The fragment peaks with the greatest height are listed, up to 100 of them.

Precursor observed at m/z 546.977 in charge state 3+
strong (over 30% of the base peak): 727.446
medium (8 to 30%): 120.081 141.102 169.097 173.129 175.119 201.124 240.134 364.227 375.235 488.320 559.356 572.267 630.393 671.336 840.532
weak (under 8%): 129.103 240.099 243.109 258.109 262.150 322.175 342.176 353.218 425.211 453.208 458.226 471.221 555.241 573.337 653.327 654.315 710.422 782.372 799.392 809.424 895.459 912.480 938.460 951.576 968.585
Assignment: SLEQNVQLPAALLSR [near certain]
PTMs: none
Chemical formula: C71H123N21O23
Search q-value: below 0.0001
Taxon: Mus musculus
Precursor neutral mass: 1637.909 Da
What each peak is: 175.119 y1; 262.150 y2; 375.235 y3; 488.320 y4; 559.356 y5; 630.393 y6; 727.446 y7; 364.227 y7^2; 840.532 y8; 968.585 y9; 201.124 b2; 458.226 b4; 572.267 b5; 671.336 b6; 799.392 b7; 912.480 b8; 710.422 y7-17; 555.241 b5-17; 653.327 b6-18; 654.315 b6-17; 782.372 b7-17; 895.459 b8-17; 173.129 a2; 141.102 internal-PA-28; 169.097 internal-PA; 240.099 internal-EQ-18; 240.134 internal-PAA; 243.109 internal-QN; 258.109 internal-EQ; 342.176 internal-QNV; 353.218 internal-LPAA; 471.221 internal-EQNV

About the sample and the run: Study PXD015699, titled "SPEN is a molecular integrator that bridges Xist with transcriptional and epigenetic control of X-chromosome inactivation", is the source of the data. Source species: Mus musculus. The sample: material: nuclear extract; extract: GFP-trap immunoprecipitate. Cleavage enzyme: trypsin. The spectra come from Q Exactive HF-X, and fragmentation was by HCD.